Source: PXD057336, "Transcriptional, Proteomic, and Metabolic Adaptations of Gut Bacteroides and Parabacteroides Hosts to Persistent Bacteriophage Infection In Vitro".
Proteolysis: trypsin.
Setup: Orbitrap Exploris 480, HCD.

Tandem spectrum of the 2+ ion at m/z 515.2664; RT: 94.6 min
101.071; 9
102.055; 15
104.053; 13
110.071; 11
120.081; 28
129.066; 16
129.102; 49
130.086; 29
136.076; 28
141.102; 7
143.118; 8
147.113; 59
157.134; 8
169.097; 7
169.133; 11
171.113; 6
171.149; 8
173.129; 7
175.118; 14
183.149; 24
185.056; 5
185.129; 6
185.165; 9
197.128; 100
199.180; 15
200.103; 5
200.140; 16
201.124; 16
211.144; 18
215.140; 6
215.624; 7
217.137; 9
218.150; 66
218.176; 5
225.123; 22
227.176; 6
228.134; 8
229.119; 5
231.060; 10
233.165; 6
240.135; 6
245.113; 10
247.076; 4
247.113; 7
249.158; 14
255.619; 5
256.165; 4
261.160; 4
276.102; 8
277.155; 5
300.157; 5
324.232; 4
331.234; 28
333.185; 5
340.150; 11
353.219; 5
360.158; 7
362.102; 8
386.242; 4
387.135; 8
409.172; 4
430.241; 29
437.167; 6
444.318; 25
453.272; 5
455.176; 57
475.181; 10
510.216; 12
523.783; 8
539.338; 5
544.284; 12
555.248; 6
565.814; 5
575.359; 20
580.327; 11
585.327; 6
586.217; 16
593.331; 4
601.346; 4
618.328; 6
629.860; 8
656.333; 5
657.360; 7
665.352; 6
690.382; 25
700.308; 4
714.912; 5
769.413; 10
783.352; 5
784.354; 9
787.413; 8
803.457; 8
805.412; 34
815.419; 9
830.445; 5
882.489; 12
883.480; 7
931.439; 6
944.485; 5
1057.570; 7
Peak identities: 147.113 [y1]; 218.150 [y2]; 331.234 [y3]; 444.318 [y4]; 575.359 [y5]; 690.382 [y6]; 805.412 [y7]; 225.123 [b2]; 340.150 [b3]; 455.176 [b4]; 586.217 [b5]; 129.102 [y1-H2O]; 130.086 [y1-NH3]; 200.140 [y2-H2O]; 201.124 [y2-NH3]; 437.167 [b4-H2O]; 197.128 [a2]; 157.134 [internal-IA-CO]; 185.129 [internal-IA]; 199.180 [internal-LI-CO]; 227.176 [internal-LI]; 229.119 [internal-ID]; 231.060 [internal-DD]; 247.076 [internal-DM]; 360.158 [internal-DML]; 362.102 [internal-DDM]; 101.071 [imm Q]; 104.053 [imm M]
Proposed sequence: (pyro)-QIDDMLIAK
Est. probability: 0.99
Other possibilities: none
Molecular formula: C45H76N10O15S
Bonds covered: 7 of 8
Source protein: Ribosome-recycling factor (frr, A0A6N2VAX6)
Taxon: Bacteroides intestinalis
Probably co-isolated: YLPIIESALNPSAR/3 at m/z 515.29, with 175.118 [y1]; 277.155 [b2]; 430.241 [y4]; 544.284 [y5]; 944.485 [y9]; 1057.570 [y10]